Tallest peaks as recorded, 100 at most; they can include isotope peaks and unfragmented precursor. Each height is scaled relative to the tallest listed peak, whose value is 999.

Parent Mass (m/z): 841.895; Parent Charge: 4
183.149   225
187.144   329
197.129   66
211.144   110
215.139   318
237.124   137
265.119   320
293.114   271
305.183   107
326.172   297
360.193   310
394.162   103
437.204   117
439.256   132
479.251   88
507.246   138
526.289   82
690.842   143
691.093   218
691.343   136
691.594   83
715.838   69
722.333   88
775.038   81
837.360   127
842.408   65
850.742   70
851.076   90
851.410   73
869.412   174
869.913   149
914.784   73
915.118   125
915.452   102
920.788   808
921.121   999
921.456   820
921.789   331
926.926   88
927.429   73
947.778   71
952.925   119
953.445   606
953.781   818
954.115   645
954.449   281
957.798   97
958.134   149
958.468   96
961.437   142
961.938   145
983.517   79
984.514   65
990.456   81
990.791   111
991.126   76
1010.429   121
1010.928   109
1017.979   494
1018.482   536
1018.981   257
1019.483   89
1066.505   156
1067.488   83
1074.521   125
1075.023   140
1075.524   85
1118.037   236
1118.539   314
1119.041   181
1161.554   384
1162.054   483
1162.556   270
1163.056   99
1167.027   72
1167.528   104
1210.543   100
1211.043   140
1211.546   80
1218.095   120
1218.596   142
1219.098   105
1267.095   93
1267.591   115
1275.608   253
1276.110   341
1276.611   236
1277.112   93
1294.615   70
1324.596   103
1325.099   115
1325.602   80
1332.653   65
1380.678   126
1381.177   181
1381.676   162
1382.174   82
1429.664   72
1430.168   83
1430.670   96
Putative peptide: LTYEPIDLSSILS(ph)DGEEKEVTKDTSNDSAK
ID confidence: confident, 99%
Elemental formula: C139H227N34O60P; Theoretical neutral mass: 3363.5494 Da; Bonds covered: 14 of 29; Observed mass: 3363.551 Da; Order taken from the database: L1-T2, Y3-E4, P5-I6, S10-L12, G15-K18, E19-V20, T21-K22, T24-D27, S28-K30
Peaks accounted for: 305.183 (y3+) | 722.333 (y7+) | 837.360 (y8+) | 1066.505 (y10+) | 1294.615 (y12+) | 869.412 (y16++) | 926.926 (y17++) | 1010.429 (y18++) | 1167.027 (y21++) | 1210.543 (y22++) | 1267.095 (y23++) | 1324.596 (y24++) | 1429.664 (y26++) | 953.445 (y26+++) | 215.139 (b2+) | 507.246 (b4+) | 961.437 (y18-H3PO4++) | 1017.979 (y19-H3PO4++) | 1074.521 (y20-H3PO4++) | 1118.037 (y21-H3PO4++) | 1161.554 (y22-H3PO4++) | 1218.095 (y23-H3PO4++) | 1275.608 (y24-H3PO4++) | 1380.678 (y26-H3PO4++) | 197.129 (b2-H2O+) | 360.193 (b3-H2O+) | 187.144 (a2+) | 479.251 (a4+) | 183.149 (internal PI-CO) | 211.144 (internal PI) | 237.124 (internal TY-CO) | 265.119 (internal TY) | 293.114 (internal YE) | 326.172 (internal PID) | 394.162 (internal TYE) | 439.256 (internal PIDL) | 526.289 (internal PIDLS) | 869.913 (y16++ M+1) | 927.429 (y17++ M+1) | 953.781 (y26+++ M+1) | 954.115 (y26+++ M+2) | 954.449 (y26+++ M+3) | 961.938 (y18-H3PO4++ M+1) | 1010.928 (y18++ M+1) | 1018.482 (y19-H3PO4++ M+1) | 1018.981 (y19-H3PO4++ M+2) | 1019.483 (y19-H3PO4++ M+3) | 1075.023 (y20-H3PO4++ M+1) | 1075.524 (y20-H3PO4++ M+2) | 1118.539 (y21-H3PO4++ M+1) | 1119.041 (y21-H3PO4++ M+2) | 1162.054 (y22-H3PO4++ M+1) | 1162.556 (y22-H3PO4++ M+2) | 1163.056 (y22-H3PO4++ M+3) | 1167.528 (y21++ M+1) | 1211.043 (y22++ M+1) | 1211.546 (y22++ M+2) | 1218.596 (y23-H3PO4++ M+1) | 1219.098 (y23-H3PO4++ M+2) | 1267.591 (y23++ M+1) | 1276.110 (y24-H3PO4++ M+1) | 1276.611 (y24-H3PO4++ M+2) | 1277.112 (y24-H3PO4++ M+3) | 1325.099 (y24++ M+1) | 1325.602 (y24++ M+2) | 1381.177 (y26-H3PO4++ M+1) | 1381.676 (y26-H3PO4++ M+2) | 1382.174 (y26-H3PO4++ M+3) | 1430.168 (y26++ M+1) | 1430.670 (y26++ M+2)

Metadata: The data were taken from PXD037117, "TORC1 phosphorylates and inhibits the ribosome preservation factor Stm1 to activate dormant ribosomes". Species in the dataset: Saccharomyces cerevisiae and Homo sapiens. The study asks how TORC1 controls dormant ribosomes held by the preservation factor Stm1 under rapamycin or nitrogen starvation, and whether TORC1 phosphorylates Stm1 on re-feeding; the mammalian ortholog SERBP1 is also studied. Sample details: extract: phosphopeptides (Fe(III)-IMAC enrichment). Instrument: Orbitrap Fusion Lumos.